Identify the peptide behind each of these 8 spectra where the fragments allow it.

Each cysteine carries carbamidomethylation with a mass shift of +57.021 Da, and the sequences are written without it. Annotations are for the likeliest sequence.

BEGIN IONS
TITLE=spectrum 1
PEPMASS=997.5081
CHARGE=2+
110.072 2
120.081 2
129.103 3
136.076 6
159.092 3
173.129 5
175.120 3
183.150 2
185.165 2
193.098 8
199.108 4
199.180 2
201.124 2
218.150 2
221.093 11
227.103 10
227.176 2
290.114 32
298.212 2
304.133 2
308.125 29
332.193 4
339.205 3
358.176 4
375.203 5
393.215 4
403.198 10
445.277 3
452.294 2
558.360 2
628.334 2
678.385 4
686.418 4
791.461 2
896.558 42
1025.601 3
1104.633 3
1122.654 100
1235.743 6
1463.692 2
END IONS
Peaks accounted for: no ion series assigned
Top hit: unknown

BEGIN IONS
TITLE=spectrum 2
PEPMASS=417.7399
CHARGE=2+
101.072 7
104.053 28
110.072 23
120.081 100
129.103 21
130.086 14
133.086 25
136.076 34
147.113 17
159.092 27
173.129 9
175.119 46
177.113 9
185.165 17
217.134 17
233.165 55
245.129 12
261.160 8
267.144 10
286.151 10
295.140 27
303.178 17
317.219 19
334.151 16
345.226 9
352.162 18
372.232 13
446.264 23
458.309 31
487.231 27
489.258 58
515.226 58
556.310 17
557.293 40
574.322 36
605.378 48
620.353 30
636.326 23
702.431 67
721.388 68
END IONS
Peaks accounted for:
120.081 → imm(F)
702.431 → y6+
489.258 → b4+
605.378 → y5+
175.119 → y1+
458.309 → y4+
104.053 → imm(M)
345.226 → y3+
Top hit: MPFLVAR selected as M+1 - 95%
Explained intensity: 34%
Source protein: N-acetyltransferase subunit Nat1, putative (Tb10.70.1320, Q38B37)
Location: 653-659
Looks chimeric with: LFQEGLK, charge 2, m/z 417.74; its peaks: y1+ 147.113, b2+ 261.160, y3+ 317.219, y4+ 446.264, y5+ 574.322, y6+ 721.388

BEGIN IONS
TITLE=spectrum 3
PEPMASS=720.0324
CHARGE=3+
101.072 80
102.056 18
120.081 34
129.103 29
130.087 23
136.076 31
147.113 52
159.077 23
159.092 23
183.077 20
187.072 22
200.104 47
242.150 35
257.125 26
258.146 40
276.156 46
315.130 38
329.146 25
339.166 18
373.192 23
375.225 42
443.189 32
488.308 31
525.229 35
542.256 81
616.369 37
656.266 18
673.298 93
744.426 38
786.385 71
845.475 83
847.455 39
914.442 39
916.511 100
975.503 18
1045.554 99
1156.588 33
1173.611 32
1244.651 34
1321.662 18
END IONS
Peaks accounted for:
916.511 → y8+
1045.554 → y9+
673.298 → b6+
845.475 → y7+
542.256 → b5+
101.072 → imm(Q)
786.385 → b7+
147.113 → y1+
200.104 → int(AQ)
276.156 → y2+
375.225 → y3+
258.146 → y2-H2O+
914.442 → b8+
744.426 → y6+
315.130 → b3+
616.369 → y5+
242.150 → int(LQ)
525.229 → b5-NH3+
1244.651 → y11+
1156.588 → y10-NH3+
1173.611 → y10+
443.189 → b4+
488.308 → y4+
129.103 → y1-H2O+
257.125 → int(QQ)
329.146 → int(AQE)
159.077 → a2+
373.192 → int(MLQ)
130.087 → y1-NH3+
187.072 → b2+
102.056 → imm(E)
656.266 → b6-NH3+
Top hit: N[+0.9840]AQQVMLQAQEATQQLVEK - 90%
Explained intensity: 88%
Source protein: Kinesin-like protein (Tb10.61.1750, Q388B7)
Location: 295-313

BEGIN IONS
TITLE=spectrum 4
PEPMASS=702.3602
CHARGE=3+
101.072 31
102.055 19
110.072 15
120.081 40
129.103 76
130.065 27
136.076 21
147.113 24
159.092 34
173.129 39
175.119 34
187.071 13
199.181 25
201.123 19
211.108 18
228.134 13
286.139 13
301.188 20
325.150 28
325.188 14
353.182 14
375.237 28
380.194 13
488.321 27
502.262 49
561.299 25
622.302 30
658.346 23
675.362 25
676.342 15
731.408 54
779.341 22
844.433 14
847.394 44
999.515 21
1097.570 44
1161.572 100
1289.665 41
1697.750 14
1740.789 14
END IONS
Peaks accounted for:
847.394 → y8+
175.119 → y1+
101.072 → imm(Q)
325.150 → b3+
375.237 → y3+
561.299 → y5+
658.346 → b12++
999.515 → b9-H2O+
102.055 → imm(E)
211.108 → b2-NH3+
110.072 → imm(H)
380.194 → int(LEH)
228.134 → b2+
Top hit: LNN[-17.0265]ILEHISIQGNDGETVR - 35%

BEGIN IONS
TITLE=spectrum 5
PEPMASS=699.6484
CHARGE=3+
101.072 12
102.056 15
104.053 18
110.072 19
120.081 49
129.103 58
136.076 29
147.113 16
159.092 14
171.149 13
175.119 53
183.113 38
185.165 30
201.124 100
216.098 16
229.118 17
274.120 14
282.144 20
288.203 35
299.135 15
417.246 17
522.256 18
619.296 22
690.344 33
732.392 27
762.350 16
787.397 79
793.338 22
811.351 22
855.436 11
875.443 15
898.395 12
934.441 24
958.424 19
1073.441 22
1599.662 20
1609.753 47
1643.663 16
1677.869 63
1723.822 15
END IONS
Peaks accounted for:
201.124 → a2+
787.397 → y7+
175.119 → y1+
120.081 → imm(F)
288.203 → y2+
690.344 → y6+
1073.441 → y9+
282.144 → b3-H2O+
110.072 → imm(H)
104.053 → imm(M)
229.118 → b2+
417.246 → y3+
762.350 → b8-H2O+
216.098 → int(TN)
875.443 → b9-H2O+
102.056 → a1+
Top hit: EVAAGHTNIMDFPSADEIR with an aluminium ion in place of three protons (+23.958 Da); the site is not settled - 40%

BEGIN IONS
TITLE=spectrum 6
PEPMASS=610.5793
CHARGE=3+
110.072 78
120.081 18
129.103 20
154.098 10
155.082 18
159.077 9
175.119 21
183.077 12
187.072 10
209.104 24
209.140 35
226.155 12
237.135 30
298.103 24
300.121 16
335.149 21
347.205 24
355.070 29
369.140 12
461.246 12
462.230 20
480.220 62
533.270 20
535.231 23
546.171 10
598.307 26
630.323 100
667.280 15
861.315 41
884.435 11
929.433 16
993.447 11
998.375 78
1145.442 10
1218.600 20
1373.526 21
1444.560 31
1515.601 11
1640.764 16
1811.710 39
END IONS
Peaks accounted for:
110.072 → imm(H)
998.375 → y8+
861.315 → y7+
1444.560 → y12+
298.103 → b3-NH3+
535.231 → y4+
1373.526 → y11+
335.149 → y2+
175.119 → y1+
120.081 → imm(F)
667.280 → b7-H2O+
369.140 → b4-NH3+
183.077 → b2-NH3+
1515.601 → y13+
1145.442 → y9+
187.072 → int(AD)
159.077 → int(AD-CO)
Top hit: QADAANNFHD[-18.0106]NDAECR - 45% or QADAANNFHDND[-18.0106]AECR - 45%
Same sequence; the site is what is uncertain.
Source protein: Variant surface glycoprotein MITAT 1.2 (P26332)
Location: 199-214

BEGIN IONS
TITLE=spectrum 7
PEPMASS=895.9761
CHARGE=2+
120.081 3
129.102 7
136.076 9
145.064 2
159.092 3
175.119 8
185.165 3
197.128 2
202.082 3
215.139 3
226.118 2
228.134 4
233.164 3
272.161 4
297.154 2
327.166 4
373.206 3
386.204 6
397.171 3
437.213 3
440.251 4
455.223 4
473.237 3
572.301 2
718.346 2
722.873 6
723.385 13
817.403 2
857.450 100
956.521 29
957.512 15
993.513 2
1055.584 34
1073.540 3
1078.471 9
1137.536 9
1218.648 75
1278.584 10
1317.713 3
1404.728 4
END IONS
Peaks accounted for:
857.450 → y7+
1218.648 → y10+
1055.584 → y9+
956.521 → y8+
136.076 → imm(Y)
175.119 → y1+
386.204 → b4+
455.223 → b5-H2O+
228.134 → int(LN)
272.161 → b3+
1317.713 → y11+
202.082 → int(NS)
473.237 → b5+
718.346 → b7-NH3+
197.128 → int(VP)
572.301 → b6+
817.403 → b8-NH3+
Top hit: SALNSVYVVPLNQETR selected as M+1 - 99%
Explained intensity: 71%
Source protein: Uncharacterized protein (Tb10.70.4960, Q38BX5)
Location: 524-539

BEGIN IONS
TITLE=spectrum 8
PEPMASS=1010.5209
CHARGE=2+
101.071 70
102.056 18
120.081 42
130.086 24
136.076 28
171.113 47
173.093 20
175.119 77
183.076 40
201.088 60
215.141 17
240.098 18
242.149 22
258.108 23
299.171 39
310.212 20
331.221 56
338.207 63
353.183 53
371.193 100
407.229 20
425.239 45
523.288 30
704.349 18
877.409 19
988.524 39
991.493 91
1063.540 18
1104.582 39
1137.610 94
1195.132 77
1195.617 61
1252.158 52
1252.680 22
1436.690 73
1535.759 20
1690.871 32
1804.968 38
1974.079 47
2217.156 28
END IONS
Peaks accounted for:
371.193 → b3+
991.493 → y8+
175.119 → y1+
1436.690 → y12+
101.071 → imm(Q)
353.183 → b3-H2O+
1104.582 → y9+
1535.759 → y13+
102.056 → a1+
704.349 → y5+
215.141 → a2+
Top hit: ELQIVSNMISSLLQQCR selected as M+1 - 85%
Explained intensity: 34%
Source protein: Guanine nucleotide-binding protein-like 1 (Tb07.8P12.880, Q57TZ6)
Location: 424-440

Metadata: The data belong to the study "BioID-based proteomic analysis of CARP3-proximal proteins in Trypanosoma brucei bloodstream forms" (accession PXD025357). Material from Trypanosoma brucei was analysed. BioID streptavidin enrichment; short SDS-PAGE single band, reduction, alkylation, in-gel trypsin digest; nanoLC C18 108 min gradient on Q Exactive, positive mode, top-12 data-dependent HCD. Digestion: trypsin. Instrument for these spectra: Q Exactive. Multiply charged fragments may be listed at their singly charged m/z, since the data were charge-deconvoluted.